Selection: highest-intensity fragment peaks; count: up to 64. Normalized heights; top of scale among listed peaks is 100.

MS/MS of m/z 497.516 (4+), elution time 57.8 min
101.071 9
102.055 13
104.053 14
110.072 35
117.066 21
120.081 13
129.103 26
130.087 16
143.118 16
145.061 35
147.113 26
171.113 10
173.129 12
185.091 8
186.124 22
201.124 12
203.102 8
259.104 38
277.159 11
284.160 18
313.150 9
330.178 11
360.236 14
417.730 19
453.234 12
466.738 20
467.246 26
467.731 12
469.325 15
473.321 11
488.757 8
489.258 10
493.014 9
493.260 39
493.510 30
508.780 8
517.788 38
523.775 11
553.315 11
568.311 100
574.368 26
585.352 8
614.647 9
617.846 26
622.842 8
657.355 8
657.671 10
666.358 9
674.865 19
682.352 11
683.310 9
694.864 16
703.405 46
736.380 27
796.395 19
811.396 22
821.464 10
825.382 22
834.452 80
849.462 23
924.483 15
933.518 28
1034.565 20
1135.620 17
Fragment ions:
ion	m/z
a1+	101.071
imm(E)	102.055
imm(H)	110.072
y1-H2O+	129.103
y1-NH3+	130.087
y1+	147.113
y4++	277.159
b8-H2O++	466.738
prec-H2O++++	493.014
prec-NH3++++	493.260
prec-NH3++++ isotope	493.510
b9-NH3++	523.775
y4+	553.315
y5+	682.352
b6-NH3+	683.310
b7-NH3+	796.395
y6+	811.396
y7+	924.483
Interpretation: QDTQRALHLLEEYRSK (prob. 0.90)
Monoisotopic mass: 1986.0283 Da
Intensity explained: 26%
Backbone bonds with an ion: 5 of 15
Protein's organism: Mus musculus
Measured neutral mass: 1986.035 Da
Likely also present: SGNVTTVMETIGRK, 3+, precursor 498.27. Ions: b2+ 145.061, b3+ 259.104, y3+ 360.236, y4+ 473.321, y5+ 574.368, y7+ 834.452, y8+ 933.518, y9+ 1034.565, y10+ 1135.620

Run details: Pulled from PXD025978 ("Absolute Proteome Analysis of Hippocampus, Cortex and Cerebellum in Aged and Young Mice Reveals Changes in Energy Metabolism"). The material is from Mus musculus. The sample: strain: C57BL/10J; extract: SDS lysate, MED FASP LysC and trypsin digest. The digestion used trypsin. Instrument = Q Exactive HF; fragmentation = HCD.